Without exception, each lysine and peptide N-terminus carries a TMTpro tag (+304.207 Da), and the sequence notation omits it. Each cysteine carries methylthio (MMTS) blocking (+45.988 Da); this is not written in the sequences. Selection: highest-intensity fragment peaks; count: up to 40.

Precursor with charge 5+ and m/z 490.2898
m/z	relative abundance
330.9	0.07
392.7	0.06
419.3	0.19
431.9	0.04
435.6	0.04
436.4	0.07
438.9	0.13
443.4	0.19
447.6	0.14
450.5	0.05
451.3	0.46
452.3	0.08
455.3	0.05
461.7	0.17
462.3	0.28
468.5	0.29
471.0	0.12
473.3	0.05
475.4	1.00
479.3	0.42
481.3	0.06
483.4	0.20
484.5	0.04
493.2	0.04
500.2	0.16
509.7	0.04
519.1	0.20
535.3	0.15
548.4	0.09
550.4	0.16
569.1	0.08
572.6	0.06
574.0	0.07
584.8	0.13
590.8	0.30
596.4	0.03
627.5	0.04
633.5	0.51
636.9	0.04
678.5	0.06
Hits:
1. TEAHKEIHSQQVK (0.99)
Modifications: only the fixed ones
Formula: C89[13C]21H182N24[15N]6O31
Monoisotopic mass: 2446.4114 Da
Precursor error: +0.5 ppm
Explained intensity: 31%
Protein's organism: Homo sapiens
Order not fixed by the main ion series: T1-E2, A3-K5, E6-H8, S9-Q10
Fragment assignments: y1 (451.3); y2 (550.4); y3 (678.5); y8(2+) (636.9); b2 (535.3); b8(3+) (519.1); b10(3+) (590.8); b11(3+) (633.5); y1 iso1 (452.3)

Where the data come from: The origin of the sample is Homo sapiens. Experimental condition: strain: neuroblastoma cell line expressing inducible ALK-BirA*; material: cells; extract: streptavidin pull-down of biotinylated proteins. Digested with trypsin. Fragment spectra were generated by CID and measured on Orbitrap Fusion Lumos. MS2 resolution: low (0.5 m/z tolerance).